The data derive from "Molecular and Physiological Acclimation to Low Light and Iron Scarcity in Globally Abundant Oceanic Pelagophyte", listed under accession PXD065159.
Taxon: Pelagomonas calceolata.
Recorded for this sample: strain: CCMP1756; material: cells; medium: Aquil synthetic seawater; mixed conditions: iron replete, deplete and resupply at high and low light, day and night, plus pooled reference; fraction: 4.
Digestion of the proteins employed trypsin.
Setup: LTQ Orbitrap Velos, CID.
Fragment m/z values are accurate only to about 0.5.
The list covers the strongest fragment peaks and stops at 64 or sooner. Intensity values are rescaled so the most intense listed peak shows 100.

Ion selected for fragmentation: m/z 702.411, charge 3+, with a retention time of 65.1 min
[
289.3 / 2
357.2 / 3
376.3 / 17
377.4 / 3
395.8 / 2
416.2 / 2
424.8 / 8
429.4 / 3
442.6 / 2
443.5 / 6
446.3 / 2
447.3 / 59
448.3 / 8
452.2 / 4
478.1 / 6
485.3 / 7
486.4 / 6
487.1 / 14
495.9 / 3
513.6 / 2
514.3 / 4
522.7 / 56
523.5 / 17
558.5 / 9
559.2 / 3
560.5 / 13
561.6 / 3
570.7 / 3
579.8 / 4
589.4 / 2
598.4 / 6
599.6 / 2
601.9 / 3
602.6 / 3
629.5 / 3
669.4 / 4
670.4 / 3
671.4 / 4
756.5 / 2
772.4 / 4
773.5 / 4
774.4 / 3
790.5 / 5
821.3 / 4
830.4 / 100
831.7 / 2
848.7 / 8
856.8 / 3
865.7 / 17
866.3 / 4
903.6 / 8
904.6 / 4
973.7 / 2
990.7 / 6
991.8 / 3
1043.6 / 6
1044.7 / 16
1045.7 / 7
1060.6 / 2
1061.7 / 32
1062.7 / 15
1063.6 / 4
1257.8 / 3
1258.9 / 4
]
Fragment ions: 376.3 -> y1 | 447.3 -> y2 | 560.5 -> y3 | 848.7 -> y5 | 424.8 -> y5++ | 1044.7 -> y7 | 558.5 -> y8++ | 601.9 -> y9++ | 589.4 -> b3 | 790.5 -> b5 | 903.6 -> b6 | 990.7 -> b7 | 495.9 -> b7++ | 1061.7 -> b8 | 1257.8 -> b10 | 629.5 -> b10++ | 830.4 -> b13++ | 865.7 -> b14++ | 429.4 -> y2-H2O | 487.1 -> b7-H2O++ | 1043.6 -> b8-H2O | 522.7 -> y7++ or b8-H2O++ | 377.4 -> y1 M+1 | 448.3 -> y2 M+1 | 904.6 -> b6 M+1 | 991.8 -> b7 M+1 | 1045.7 -> y7 M+1 | 1062.7 -> b8 M+1
Call: [TMT6plex]-IVFNSLSAPVC[Carbamidomethyl]QIAK[TMT6plex] (confidence 99%)
Bond coverage: 9 of 14
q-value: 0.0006
From protein: Uncharacterized protein (PCAL00307_LOCUS4176, A0A7S3ZNC5)
Species: Pelagomonas calceolata
Precursor neutral mass: 2104.211 Da
Order taken from the database: I1-F3, N4-S5, P9-V10, C11-Q12